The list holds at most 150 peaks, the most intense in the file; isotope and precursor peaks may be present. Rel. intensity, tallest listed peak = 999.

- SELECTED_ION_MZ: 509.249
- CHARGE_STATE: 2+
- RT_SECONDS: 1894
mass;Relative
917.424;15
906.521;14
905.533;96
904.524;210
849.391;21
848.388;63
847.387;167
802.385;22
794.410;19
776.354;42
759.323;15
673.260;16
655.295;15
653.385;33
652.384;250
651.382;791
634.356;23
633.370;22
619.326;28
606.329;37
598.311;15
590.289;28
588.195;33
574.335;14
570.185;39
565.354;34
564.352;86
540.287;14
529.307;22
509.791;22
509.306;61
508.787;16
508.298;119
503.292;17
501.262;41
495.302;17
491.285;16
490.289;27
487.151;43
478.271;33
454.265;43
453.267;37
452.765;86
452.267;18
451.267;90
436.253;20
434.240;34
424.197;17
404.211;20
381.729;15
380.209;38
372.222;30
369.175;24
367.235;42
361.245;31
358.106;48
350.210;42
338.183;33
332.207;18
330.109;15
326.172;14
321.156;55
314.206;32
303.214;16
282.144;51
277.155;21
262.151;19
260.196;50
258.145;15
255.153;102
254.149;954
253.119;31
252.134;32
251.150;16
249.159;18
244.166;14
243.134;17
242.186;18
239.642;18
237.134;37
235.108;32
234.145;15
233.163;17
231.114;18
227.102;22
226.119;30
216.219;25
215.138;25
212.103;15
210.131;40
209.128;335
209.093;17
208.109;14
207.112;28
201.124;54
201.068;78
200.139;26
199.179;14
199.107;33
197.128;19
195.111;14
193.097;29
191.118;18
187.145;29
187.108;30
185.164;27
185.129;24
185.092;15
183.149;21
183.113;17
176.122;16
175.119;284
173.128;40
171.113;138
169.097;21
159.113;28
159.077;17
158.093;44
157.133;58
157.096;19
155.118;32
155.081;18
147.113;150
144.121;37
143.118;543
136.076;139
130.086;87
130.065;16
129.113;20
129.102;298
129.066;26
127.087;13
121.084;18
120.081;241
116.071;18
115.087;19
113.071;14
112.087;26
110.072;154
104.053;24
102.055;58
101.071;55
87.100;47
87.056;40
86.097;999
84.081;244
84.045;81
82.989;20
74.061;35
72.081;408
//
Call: AVC(+125.05)EETLK
Confidence in the match: 0.99
Molecular formula: C43H72N10O16S
Explained intensity: 35%
Bond coverage: 6 of 7
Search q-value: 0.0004
Protein match: Citramalyl-CoA lyase, mitochondrial (Clybl, Q5I0K3)
Residues: 179-186
Organism: Rattus norvegicus
Residues whose order the peaks leave open: A1-V2
Fragment matches: 147.113: y1 +K, 260.196: y2 +L, 361.245: y3 +T, 490.289: y4 +E, 619.326: y5 +E, 847.387: y6 +C(+125.05), 424.197: y6++, 171.113: b2 +AV, 129.102: y1-H2O, 130.086: y1-NH3, 242.186: y2-H2O, 237.134: y4-NH3++, 143.118: a2, 487.151: internal C(+125.05)EE, 588.195: internal C(+125.05)EET, 72.081: Imm-V, 74.061: Imm-T, 84.045: Imm-E-H2O, 84.081: Imm-K-NH3, 86.097: Imm-L/I, 102.055: Imm-E, 87.100: Imm-L/I isotope, 144.121: a2 isotope, 848.388: y6 isotope, 849.391: y6 2nd isotope

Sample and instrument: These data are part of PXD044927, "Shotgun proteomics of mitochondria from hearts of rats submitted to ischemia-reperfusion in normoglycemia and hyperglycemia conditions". Sample origin: Rattus norvegicus. Mitochondria isolated from perfused hearts; proteins briefly run into SDS-PAGE, single band excised, trypsin digested; label-free LC-MS/MS on Q Exactive HF. Recorded for this sample: material: cardiac mitochondria; treatment: ex vivo ischemia-reperfusion; medium: hyperglycemic Krebs-Henseleit buffer. The proteins had been digested by trypsin. These spectra were measured on Q Exactive HF.